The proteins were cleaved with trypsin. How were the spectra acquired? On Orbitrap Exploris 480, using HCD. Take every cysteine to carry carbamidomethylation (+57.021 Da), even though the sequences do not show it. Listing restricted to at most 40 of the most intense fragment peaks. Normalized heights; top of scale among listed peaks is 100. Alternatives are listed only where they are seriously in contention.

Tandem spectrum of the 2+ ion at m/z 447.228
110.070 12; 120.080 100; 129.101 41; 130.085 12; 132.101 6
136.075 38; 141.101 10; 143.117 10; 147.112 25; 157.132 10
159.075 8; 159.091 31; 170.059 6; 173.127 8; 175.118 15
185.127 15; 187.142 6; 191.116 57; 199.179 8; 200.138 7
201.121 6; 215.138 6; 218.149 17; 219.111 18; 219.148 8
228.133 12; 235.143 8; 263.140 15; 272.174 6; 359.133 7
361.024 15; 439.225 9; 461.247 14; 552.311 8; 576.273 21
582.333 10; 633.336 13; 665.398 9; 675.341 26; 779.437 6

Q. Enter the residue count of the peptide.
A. 8 amino acid residues.

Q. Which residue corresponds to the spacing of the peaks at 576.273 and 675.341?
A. For a gap of 99.068, the match is valine (V), with residue mass 99.068.

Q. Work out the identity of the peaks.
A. 147.112 y1; 218.149 y2; 461.247 y4; 576.273 y5; 675.341 y6; 219.111 b2; 129.101 y1-H2O; 130.085 y1-NH3; 200.138 y2-H2O; 201.121 y2-NH3; 191.116 a2; 359.133 DGW internal; 120.080 immonium F; 159.091 immonium W

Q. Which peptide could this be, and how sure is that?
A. AFVDGWAK, 99%

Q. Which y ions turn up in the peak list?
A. y1, y2, y4, y5 and y6.

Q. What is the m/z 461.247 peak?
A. That peak, m/z 461.247, is y4: the last 4 residues (GWAK), charge 1+.

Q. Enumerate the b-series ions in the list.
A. b2.

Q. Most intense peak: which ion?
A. The annotation at m/z 120.080 is immonium F, which stands for the immonium ion of phenylalanine.